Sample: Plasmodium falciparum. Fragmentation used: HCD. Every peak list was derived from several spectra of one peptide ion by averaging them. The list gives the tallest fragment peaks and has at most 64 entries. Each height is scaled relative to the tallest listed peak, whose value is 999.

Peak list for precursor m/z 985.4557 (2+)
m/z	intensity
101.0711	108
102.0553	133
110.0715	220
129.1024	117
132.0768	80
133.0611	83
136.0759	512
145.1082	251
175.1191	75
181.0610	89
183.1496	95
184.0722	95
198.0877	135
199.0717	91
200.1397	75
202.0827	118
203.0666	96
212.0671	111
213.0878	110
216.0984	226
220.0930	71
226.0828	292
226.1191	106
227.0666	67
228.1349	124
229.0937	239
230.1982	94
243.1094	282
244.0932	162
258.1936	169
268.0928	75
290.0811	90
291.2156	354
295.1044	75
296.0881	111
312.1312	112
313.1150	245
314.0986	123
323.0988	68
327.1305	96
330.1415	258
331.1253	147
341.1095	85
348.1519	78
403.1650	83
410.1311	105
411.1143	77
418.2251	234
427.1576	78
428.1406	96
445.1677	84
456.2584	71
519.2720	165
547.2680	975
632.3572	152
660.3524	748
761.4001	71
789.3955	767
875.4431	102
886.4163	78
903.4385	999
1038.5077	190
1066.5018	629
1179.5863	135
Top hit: [iTRAQ4plex]-IC[Carbamidomethyl]ELENYLNNTNQNS
Assignment confidence: confident
Alternatives: nothing close
Modifications: an iTRAQ 4-plex tag on the N-terminus and carbamidomethylation on C2; Explained intensity: 74%
Marked peaks:
101.0711	108	imm Q
102.0553	133	imm E
110.0715	220	none
129.1024	117	none
132.0768	80	none
133.0611	83	none
136.0759	512	imm Y
145.1082	251	cleaved tag
175.1191	75	none
181.0610	89	none
183.1496	95	none
184.0722	95	none
198.0877	135	internal NT-H2O
199.0717	91	none
200.1397	75	internal LN-CO
202.0827	118	y2-H2O
203.0666	96	y2-NH3
212.0671	111	none
213.0878	110	none
216.0984	226	internal NT
220.0930	71	y2
226.0828	292	internal EN-H2O
226.1191	106	none
227.0666	67	none
228.1349	124	internal LN
229.0937	239	internal NN
230.1982	94	a1
243.1094	282	internal NQ
244.0932	162	internal EN
258.1936	169	b1
268.0928	75	none
290.0811	90	internal C[Carbamidomethyl]E
291.2156	354	none
295.1044	75	none
296.0881	111	none
312.1312	112	none
313.1150	245	none
314.0986	123	none
323.0988	68	none
327.1305	96	none
330.1415	258	y3-H2O
331.1253	147	y3-NH3
341.1095	85	none
348.1519	78	y3
403.1650	83	internal C[Carbamidomethyl]EL
410.1311	105	none
411.1143	77	none
418.2251	234	b2
427.1576	78	none
428.1406	96	none
445.1677	84	y4-NH3
456.2584	71	none
519.2720	165	a3
547.2680	975	b3
632.3572	152	a4
660.3524	748	b4
761.4001	71	a5
789.3955	767	b5
875.4431	102	a6
886.4163	78	b6-NH3
903.4385	999	b6
1038.5077	190	a7
1066.5018	629	b7
1179.5863	135	b8